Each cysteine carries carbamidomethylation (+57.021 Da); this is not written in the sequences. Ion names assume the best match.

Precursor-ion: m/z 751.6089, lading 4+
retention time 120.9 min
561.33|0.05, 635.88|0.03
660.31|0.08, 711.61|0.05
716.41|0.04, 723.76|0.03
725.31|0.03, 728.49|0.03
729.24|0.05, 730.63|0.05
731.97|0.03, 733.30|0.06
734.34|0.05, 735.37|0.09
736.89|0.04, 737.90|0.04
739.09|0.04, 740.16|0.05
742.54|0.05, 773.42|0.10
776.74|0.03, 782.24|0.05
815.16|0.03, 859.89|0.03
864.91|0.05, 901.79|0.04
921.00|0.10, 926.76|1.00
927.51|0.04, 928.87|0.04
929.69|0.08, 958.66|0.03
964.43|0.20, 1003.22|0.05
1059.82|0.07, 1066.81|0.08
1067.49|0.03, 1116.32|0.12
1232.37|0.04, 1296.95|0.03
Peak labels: 1116.32 -> b21^2, 773.42 -> y7, 660.31 -> y6, 1066.81 -> b20^2 or y19^2, 929.69 -> y9, 561.33 -> y5, 928.87 -> y17^2, 1232.37 -> y23^2
First choice: ILGQEGDASYLASEISTWDGVIVTPSEK with a calcium ion in place of two protons (+37.947 Da) (unlocalised)
Est. probability: 0.40
Other candidates: none
Neutral mass: 3002.406 Da

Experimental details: Species sampled: Rattus norvegicus. Experimental condition: strain: A10 (ATCC CRL-1476); material: aortic vascular smooth muscle cells; medium: high glucose DMEM with 10% fetal bovine serum; treatment: rabbit serum control pull-down; extract: immunoprecipitate eluate. The peptides come from proteins digested with trypsin. Fragmentation was carried out by CID, with LTQ Orbitrap Elite as the instrument. Fragment masses are of low resolution, good to about 0.5 m/z.